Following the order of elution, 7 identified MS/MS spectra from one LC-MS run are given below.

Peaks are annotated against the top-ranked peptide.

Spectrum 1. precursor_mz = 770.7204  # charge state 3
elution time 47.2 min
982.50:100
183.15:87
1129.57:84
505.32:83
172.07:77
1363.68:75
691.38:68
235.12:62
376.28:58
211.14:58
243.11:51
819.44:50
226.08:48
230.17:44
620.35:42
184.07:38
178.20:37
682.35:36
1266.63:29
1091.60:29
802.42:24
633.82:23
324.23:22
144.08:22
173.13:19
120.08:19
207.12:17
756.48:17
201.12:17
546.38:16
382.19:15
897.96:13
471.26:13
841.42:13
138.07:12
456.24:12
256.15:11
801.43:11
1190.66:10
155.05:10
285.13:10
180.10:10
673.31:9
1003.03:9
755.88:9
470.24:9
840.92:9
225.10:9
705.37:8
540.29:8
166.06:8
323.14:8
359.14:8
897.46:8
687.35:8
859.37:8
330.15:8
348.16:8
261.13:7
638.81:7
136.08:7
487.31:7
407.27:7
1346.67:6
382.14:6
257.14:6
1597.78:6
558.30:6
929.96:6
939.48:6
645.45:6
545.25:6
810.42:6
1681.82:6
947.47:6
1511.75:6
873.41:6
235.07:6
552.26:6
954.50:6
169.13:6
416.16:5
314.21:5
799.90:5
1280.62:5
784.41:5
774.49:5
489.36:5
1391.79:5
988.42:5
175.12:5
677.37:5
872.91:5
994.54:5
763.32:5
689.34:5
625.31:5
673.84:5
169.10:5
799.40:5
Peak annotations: 376.28: y1 | 505.32: y2 | 620.35: y3 | 691.38: y4 | 819.44: y5 | 982.50: y6 | 1129.57: y7 | 1266.63: y8 | 633.82: y8^2+ | 1363.68: y9 | 682.35: y9^2+ | 755.88: y10^2+ | 1597.78: y11 | 799.40: y11^2+ | 872.91: y12^2+ | 172.07: b2 | 243.11: b3 | 947.47: b9 | 487.31: y2-18 | 801.43: y5-18 | 802.42: y5-17 | 625.31: y8-17^2+ | 840.92: y12-64^2+ | 155.05: b2-17 | 225.10: b3-18 | 226.08: b3-17 | 323.14: b4-17 | 144.08: a2 | 169.10: int(AP) | 183.15: int(PI-28) | 207.12: int(PH-28) | 211.14: int(PI) | 235.07: int(M[Oxidation]S) | 235.12: int(PH) | 257.14: int(HF-28) | 261.13: int(IM[Oxidation]) | 285.13: int(HF) | 324.23: int(PII) | 330.15: int(IM[Oxidation]S-18) | 348.16: int(IM[Oxidation]S) | 382.14: int(M[Oxidation]SF) | 382.19: int(FPH) | 471.26: int(PIIM[Oxidation]) | 545.25: int(PHFY) | 558.30: int(PIIM[Oxidation]S) | 673.31: int(PHFYQ) | 705.37: int(PIIM[Oxidation]SF) | 120.08: immonium F | 136.08: immonium Y | 230.17: whole tag | 799.90: y11^2+ iso1 | 841.42: y12-64^2+ iso1 | 873.41: y12^2+ iso1
Candidates:
1. NGAPIIM[Oxidation]SFPHFYQADEK[TMT6plex]	0.99

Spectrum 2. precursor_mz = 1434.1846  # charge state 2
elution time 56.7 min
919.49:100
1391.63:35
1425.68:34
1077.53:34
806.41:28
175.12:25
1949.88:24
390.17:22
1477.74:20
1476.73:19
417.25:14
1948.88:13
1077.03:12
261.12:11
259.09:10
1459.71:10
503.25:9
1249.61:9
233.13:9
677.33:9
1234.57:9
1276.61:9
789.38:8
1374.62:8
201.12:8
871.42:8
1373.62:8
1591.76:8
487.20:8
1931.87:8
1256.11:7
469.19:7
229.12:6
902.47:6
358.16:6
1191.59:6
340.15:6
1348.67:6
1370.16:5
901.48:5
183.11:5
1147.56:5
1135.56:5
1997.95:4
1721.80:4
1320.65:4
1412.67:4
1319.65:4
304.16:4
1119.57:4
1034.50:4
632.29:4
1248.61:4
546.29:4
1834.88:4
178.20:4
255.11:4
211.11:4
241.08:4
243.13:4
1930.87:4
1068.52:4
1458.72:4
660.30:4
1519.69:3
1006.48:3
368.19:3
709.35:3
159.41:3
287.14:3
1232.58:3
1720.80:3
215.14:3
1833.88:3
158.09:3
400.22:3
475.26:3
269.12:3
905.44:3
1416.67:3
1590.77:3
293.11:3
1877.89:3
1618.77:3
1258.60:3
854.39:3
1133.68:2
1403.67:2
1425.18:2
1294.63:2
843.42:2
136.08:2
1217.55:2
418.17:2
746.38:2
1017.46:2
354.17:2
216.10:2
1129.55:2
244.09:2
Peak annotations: 175.12: y1 | 304.16: y2 | 417.25: y3 | 546.29: y4 | 709.35: y5 | 806.41: y6 | 919.49: y7 | 1135.56: y9 | 1249.61: y10 | 1348.67: y11 | 1476.73: y12 | 1591.76: y13 | 1720.80: y14 | 1077.03: y17^2+ | 229.12: b2 | 358.16: b3 | 487.20: b4 | 871.42: b7 | 1147.56: b9 | 1276.61: b10 | 1391.63: b11 | 1519.69: b12 | 1618.77: b13 | 1948.88: b16 | 158.09: y1-17 | 287.14: y2-17 | 400.22: y3-17 | 789.38: y6-17 | 901.48: y7-18 | 902.47: y7-17 | 1232.58: y10-17 | 1458.72: y12-18 | 1459.71: y12-17 | 1068.52: y17-17^2+ | 211.11: b2-18 | 340.15: b3-18 | 469.19: b4-18 | 854.39: b7-17 | 1017.46: b8-17 | 1129.55: b9-18 | 1258.60: b10-18 | 1373.62: b11-18 | 1930.87: b16-18 | 1931.87: b16-17 | 1217.55: b20-17^2+ | 201.12: a2 | 843.42: a7 | 1119.57: a9 | 1248.61: a10 | 1590.77: a13 | 1425.18: parent-18^2+ | 1425.68: parent-17^2+ | 215.14: int(EI-28) | 216.10: int(NT) | 233.13: int(PY-28) | 241.08: int(EE-18) | 243.13: int(EI) | 244.09: int(DQ) | 259.09: int(EE) | 261.12: int(PY) | 293.11: int(YE) | 390.17: int(PYE) | 503.25: int(LPYE) | 632.29: int(PYEIE) | 136.08: immonium Y | 1374.62: b11-18 iso1 | 1477.74: y12 iso1 | 1721.80: y14 iso1 | 1949.88: b16 iso1
Candidates:
1. EVEEIDRYLEDQVNTDLPYEIER	0.99

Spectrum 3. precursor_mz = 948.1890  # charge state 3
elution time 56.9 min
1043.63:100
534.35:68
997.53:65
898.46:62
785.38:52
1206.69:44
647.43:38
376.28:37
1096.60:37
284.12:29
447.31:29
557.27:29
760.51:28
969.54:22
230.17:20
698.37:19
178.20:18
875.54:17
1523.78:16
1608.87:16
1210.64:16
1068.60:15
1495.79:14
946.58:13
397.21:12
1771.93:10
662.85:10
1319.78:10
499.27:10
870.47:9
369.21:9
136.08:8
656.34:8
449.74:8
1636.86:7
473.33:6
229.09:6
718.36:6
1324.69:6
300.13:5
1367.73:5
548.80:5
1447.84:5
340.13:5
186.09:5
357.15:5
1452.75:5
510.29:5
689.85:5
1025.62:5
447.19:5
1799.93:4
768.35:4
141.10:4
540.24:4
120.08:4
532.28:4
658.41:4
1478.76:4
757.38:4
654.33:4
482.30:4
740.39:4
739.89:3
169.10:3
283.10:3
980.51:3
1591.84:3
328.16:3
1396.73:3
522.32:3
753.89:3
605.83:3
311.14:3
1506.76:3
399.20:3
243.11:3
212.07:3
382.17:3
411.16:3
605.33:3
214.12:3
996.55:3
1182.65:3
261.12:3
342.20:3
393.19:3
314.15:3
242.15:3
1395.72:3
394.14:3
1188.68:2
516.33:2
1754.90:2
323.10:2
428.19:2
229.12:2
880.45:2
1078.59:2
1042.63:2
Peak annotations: 376.28: y1 | 447.31: y2 | 534.35: y3 | 647.43: y4 | 760.51: y5 | 875.54: y6 | 946.58: y7 | 1043.63: y8 | 522.32: y8^2+ | 1206.69: y9 | 1319.78: y10 | 1447.84: y12 | 557.27: b5 | 656.34: b6 | 785.38: b7 | 393.19: b7^2+ | 898.46: b8 | 449.74: b8^2+ | 997.53: b9 | 499.27: b9^2+ | 1096.60: b10 | 548.80: b10^2+ | 1210.64: b11 | 605.83: b11^2+ | 1324.69: b12 | 662.85: b12^2+ | 1395.72: b13 | 698.37: b13^2+ | 1452.75: b14 | 1523.78: b15 | 1636.86: b16 | 1799.93: b17 | 516.33: y3-18 | 1025.62: y8-18 | 1188.68: y9-18 | 540.24: b5-17 | 768.35: b7-17 | 880.45: b8-18 | 1078.59: b10-18 | 654.33: b12-17^2+ | 689.85: b13-17^2+ | 718.36: b14-17^2+ | 1506.76: b15-17 | 753.89: b15-17^2+ | 757.38: a7 | 870.47: a8 | 969.54: a9 | 1068.60: a10 | 1182.65: a11 | 1367.73: a13 | 1495.79: a15 | 1608.87: a16 | 1771.93: a17 | 141.10: int(PA-28) | 169.10: int(PA) | 186.09: int(NA) | 214.12: int(VN) | 229.09: int(NN) | 229.12: int(EV) | 242.15: int(GAI) | 243.11: int(NAG) | 261.12: int(YP) | 284.12: int(PAD) | 300.13: int(NNA) | 314.15: int(NAGA) | 328.16: int(VNN) | 342.20: int(VEI) | 357.15: int(NNAG) | 397.21: int(PADL) | 399.20: int(VNNA) | 447.19: int(YPAD) | 510.29: int(PADLL) | 136.08: immonium Y | 230.17: whole tag | 1396.73: b13 iso1
Candidates:
1. REVGDVEIVVNNAGAIYPADLLSAK[TMT6plex]	0.99

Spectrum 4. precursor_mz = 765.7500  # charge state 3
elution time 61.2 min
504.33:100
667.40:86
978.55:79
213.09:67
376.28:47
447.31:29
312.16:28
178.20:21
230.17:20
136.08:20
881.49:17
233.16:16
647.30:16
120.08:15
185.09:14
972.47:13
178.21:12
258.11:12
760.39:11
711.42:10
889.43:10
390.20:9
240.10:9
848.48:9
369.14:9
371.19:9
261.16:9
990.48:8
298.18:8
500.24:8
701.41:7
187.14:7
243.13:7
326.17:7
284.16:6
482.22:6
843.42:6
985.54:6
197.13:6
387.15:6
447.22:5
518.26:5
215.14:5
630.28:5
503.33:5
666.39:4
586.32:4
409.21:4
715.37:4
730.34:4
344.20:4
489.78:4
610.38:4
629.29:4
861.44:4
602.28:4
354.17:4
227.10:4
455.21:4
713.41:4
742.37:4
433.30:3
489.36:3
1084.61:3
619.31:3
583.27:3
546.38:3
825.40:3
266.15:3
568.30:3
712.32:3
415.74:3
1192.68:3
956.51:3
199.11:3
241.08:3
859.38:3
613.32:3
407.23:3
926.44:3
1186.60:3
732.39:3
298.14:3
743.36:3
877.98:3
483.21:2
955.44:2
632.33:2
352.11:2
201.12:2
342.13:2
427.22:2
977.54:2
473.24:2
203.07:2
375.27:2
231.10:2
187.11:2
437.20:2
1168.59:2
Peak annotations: 376.28: y1 | 447.31: y2 | 504.33: y3 | 667.40: y4 | 881.49: y6 | 978.55: y7 | 489.78: y7^2+ | 1192.68: y9 | 261.16: b2 | 390.20: b3 | 518.26: b4 | 647.30: b5 | 760.39: b6 | 889.43: b7 | 990.48: b8 | 629.29: b5-18 | 630.28: b5-17 | 743.36: b6-17 | 972.47: b8-18 | 1186.60: b10-18 | 233.16: a2 | 619.31: a5 | 732.39: a6 | 861.44: a7 | 185.09: int(PD-28) | 187.14: int(TI-28) | 197.13: int(TI-18) | 213.09: int(PD) | 215.14: int(TI) | 231.10: int(ET) | 240.10: int(EQ-18) | 243.13: int(LE) | 258.11: int(EQ) | 312.16: int(PDV) | 326.17: int(IPD) | 369.14: int(EQE-18) | 371.19: int(LEQ) | 387.15: int(EQE) | 427.22: int(TIPD) | 500.24: int(LEQE) | 120.08: immonium F | 136.08: immonium Y | 230.17: whole tag
Candidates:
1. FLEQELETITIPDVYGAK[TMT6plex]	0.99

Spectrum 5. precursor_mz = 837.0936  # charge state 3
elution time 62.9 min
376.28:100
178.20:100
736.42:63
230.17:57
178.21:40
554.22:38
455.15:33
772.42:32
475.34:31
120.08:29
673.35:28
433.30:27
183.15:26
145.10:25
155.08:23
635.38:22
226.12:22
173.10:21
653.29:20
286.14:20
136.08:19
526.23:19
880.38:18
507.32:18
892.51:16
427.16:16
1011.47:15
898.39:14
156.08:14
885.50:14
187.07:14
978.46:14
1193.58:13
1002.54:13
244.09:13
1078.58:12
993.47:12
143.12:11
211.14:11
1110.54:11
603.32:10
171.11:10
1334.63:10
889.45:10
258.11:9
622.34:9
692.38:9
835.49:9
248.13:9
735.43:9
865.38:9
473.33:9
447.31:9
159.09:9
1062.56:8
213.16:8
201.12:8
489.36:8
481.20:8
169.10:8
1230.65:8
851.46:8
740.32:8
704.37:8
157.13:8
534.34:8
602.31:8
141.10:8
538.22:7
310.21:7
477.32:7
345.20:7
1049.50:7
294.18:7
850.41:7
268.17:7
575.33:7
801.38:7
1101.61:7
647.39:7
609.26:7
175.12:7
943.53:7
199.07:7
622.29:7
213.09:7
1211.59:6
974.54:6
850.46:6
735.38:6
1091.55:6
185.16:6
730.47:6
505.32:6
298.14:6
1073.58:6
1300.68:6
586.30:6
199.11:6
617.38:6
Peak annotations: 376.28: y1 | 507.32: y2 | 622.34: y3 | 735.43: y4 | 850.46: y5 | 345.20: b1 | 602.31: b3 | 673.35: b4 | 772.42: b5 | 885.50: b6 | 159.09: immonium W | 230.17: whole tag | 603.32: b3 iso1 | 851.46: y5 iso1
Candidates:
1. [TMT6plex]-DWAAVLGEADDGNLDLDMK[TMT6plex] via the M+3 peak	0.99

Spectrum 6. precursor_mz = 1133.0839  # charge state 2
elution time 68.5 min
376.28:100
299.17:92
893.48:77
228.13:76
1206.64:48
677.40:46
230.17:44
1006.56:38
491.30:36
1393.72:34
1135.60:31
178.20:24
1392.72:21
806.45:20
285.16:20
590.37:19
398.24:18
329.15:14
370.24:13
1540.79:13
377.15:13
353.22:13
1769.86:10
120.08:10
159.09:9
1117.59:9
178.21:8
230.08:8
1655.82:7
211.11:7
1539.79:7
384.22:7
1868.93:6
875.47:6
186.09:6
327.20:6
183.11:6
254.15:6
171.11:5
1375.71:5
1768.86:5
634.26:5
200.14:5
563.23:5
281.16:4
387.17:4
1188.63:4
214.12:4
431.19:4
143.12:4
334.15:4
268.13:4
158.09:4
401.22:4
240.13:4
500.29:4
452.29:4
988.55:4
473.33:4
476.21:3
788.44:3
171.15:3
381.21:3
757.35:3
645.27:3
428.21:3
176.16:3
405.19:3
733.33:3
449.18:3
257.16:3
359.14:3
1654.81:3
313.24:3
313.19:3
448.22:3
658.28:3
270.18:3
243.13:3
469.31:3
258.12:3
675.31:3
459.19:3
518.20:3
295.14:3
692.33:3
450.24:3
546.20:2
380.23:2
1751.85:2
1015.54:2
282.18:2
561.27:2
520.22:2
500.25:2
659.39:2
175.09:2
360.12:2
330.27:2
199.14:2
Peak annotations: 376.28: y1 | 491.30: y2 | 590.37: y3 | 677.40: y4 | 806.45: y5 | 893.48: y6 | 1006.56: y7 | 1135.60: y8 | 1206.64: y9 | 1392.72: y10 | 1539.79: y11 | 1654.81: y12 | 1768.86: y13 | 228.13: b2 | 299.17: b3 | 398.24: b4 | 659.39: y4-18 | 788.44: y5-18 | 875.47: y6-18 | 988.55: y7-18 | 1117.59: y8-18 | 1188.63: y9-18 | 211.11: b2-17 | 281.16: b3-18 | 380.23: b4-18 | 381.21: b4-17 | 200.14: a2 | 370.24: a4 | 143.12: int(AV-28) | 158.09: int(NA-28) | 171.11: int(AV) | 171.15: int(VV-28) | 186.09: int(NA) | 199.14: int(VV) | 214.12: int(VN) | 230.08: int(ND) | 243.13: int(EI) | 258.12: int(WA) | 270.18: int(AVV) | 285.16: int(NAV) | 313.19: int(VVN) | 329.15: int(VND) | 334.15: int(FW) | 377.15: int(NDF) | 384.22: int(NAVV) | 387.17: int(WAE) | 405.19: int(FWA) | 428.21: int(VVND) | 449.18: int(DFW) | 476.21: int(VNDF) | 500.25: int(WAEI) | 520.22: int(DFWA) | 563.23: int(NDFW) | 120.08: immonium F | 159.09: immonium W | 230.17: whole tag | 1393.72: y10 iso1 | 1769.86: y13 iso1
Candidates:
1. LNAVVNDFWAEISESVDK[TMT6plex]	0.99

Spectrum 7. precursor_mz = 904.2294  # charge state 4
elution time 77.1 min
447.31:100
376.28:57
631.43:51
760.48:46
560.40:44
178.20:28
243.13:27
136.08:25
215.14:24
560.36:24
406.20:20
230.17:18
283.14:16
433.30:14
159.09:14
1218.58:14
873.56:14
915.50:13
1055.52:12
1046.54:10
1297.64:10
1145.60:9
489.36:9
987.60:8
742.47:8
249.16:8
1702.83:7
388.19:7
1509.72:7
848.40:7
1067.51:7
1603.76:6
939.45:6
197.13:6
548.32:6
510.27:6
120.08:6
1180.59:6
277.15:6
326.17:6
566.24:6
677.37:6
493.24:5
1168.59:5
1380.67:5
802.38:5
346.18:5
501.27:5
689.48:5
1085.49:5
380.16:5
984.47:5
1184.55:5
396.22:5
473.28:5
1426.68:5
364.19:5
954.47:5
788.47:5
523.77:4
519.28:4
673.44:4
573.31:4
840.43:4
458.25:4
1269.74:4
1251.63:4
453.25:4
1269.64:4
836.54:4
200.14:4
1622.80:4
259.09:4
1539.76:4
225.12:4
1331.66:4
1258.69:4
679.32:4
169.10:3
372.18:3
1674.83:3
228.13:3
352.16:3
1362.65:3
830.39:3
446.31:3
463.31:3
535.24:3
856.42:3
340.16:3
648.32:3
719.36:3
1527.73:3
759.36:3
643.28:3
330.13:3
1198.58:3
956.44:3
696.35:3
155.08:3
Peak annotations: 376.28: y1 | 447.31: y2 | 560.40: y3 | 631.43: y4 | 760.48: y5 | 873.56: y6 | 987.60: y7 | 1269.74: y11 | 243.13: b2 | 406.20: b3 | 519.28: b4 | 648.32: b5 | 848.40: b7 | 1603.76: b13 | 802.38: b13^2+ | 1702.83: b14 | 742.47: y5-18 | 225.12: b2-18 | 388.19: b3-18 | 501.27: b4-18 | 759.36: b6-18 | 830.39: b7-18 | 215.14: a2 | 1674.83: a14 | 155.08: int(GP) | 169.10: int(PA) | 200.14: int(NL-28) | 228.13: int(NL) | 249.16: int(LY-28) | 259.09: int(EE) | 277.15: int(LY) | 283.14: int(PAN) | 330.13: int(EEA) | 340.16: int(GPAN) | 372.18: int(IEE) | 396.22: int(PANL) | 535.24: int(YIEE) | 136.08: immonium Y | 159.09: immonium W | 230.17: whole tag
Candidates:
1. ELYIEEALQNERDVLETLWGGPANLEAIAK[TMT6plex]	0.99

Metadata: Derived from Mus musculus. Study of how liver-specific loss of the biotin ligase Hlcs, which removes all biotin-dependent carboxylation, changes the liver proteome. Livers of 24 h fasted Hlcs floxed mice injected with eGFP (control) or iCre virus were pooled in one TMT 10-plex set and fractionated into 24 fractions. Conditions of this sample: run type: fraction series; material: liver; genotype: Hlcs floxed; time: 24 h fasted; tmt mix: eGFP-injected control and iCre-injected Hlcs liver knockout; fraction: 1. Digestion: trypsin. Spectra were acquired by HCD fragmentation; the instrument was Orbitrap Fusion Lumos.